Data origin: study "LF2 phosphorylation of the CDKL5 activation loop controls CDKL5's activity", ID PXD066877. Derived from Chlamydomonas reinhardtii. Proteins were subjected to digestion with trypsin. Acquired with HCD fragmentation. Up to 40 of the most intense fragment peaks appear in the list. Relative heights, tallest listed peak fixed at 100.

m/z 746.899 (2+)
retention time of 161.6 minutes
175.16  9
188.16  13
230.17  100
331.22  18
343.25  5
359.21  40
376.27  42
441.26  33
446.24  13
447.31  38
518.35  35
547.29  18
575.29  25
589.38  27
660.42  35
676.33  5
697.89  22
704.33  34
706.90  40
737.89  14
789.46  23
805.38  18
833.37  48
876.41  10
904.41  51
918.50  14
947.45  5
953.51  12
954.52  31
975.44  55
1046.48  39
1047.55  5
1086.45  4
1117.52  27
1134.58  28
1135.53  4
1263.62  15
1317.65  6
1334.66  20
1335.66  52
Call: (tmt)-ESEEEAAAAK(tmt) 0.99
Modifications: a TMT 6/10/11-plex tag on the N-terminus and a TMT 6/10/11-plex tag on K10
Matched intensity: 74%
Bond coverage: 9 of 9
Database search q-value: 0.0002
Source protein: Uncharacterized protein (CHLRE_11g482001v5, A0A2K3D8S7)
Location: 124-133
Order not fixed by the main ion series: none
Peaks accounted for: 230.17: tag ion | 331.22: a1 | 359.21: b1 | 376.27: y1 | 446.24: b2 | 447.31: y2 | 518.35: y3 | 547.29: a3 | 575.29: b3 | 589.38: y4 | 660.42: y5 | 676.33: a4 | 704.33: b4 | 737.89: precursor-H2O^2 | 789.46: y6 | 805.38: a5 | 833.37: b5 | 876.41: a6 | 904.41: b6 | 918.50: y7 | 947.45: a7 | 975.44: b7 | 1046.48: b8 | 1047.55: y8 | 1117.52: b9 | 1134.58: y9